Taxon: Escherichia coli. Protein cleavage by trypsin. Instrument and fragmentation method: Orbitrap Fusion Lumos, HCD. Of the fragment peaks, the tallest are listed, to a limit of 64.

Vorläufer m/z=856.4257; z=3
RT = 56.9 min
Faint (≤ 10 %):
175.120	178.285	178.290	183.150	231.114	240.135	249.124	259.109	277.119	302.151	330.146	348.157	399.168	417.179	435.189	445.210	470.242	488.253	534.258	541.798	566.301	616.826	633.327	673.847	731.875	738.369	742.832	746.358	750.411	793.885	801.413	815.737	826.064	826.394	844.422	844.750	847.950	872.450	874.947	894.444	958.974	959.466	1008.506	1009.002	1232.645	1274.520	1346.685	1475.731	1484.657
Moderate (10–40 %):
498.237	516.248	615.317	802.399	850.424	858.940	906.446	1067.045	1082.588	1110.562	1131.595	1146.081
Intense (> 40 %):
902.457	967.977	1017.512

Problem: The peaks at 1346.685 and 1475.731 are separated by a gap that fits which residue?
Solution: Peak-to-peak difference 129.046; matches glutamate (E), residue mass 129.043.

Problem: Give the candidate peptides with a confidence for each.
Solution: EFASVVMSLQENTPKPQNASAYR
Assignment confidence: confident

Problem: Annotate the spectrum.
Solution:
175.120  y1
249.124  a2
259.109  b2-H2O
277.119  b2
330.146  b3-H2O
348.157  b3
417.179  b4-H2O
435.189  b4
445.210  y8-NH3++
516.248  b5-H2O
534.258  b5
566.301  y10++
615.317  b6-H2O
616.826  y11++
633.327  b6
673.847  y12++
738.369  y13++
746.358  b7-H2O
793.885  y14-NH3++
802.399  y14++
850.424  precursor-H2O+++
858.940  y15++
902.457  y16++
906.446  y8
958.974  y17-H2O++
959.466  y17-NH3++
967.977  y17++
1008.506  y18-H2O++
1009.002  y18-NH3++
1017.512  y18++
1067.045  y19++
1110.562  y20++
1131.595  y10
1146.081  y21++
1232.645  y11
1346.685  y12
1475.731  y13

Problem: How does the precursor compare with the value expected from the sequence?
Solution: m/z (calc) = 856.4235; error = +2.6 ppm.

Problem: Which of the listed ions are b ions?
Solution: b2, b3, b4, b5 and b6.

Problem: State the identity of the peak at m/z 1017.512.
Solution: The identity of the m/z 1017.512 peak is y18++: the last 18 residues (VMSLQENTPKPQNASAYR), charge 2+.

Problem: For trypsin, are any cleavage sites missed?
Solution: Count: 0.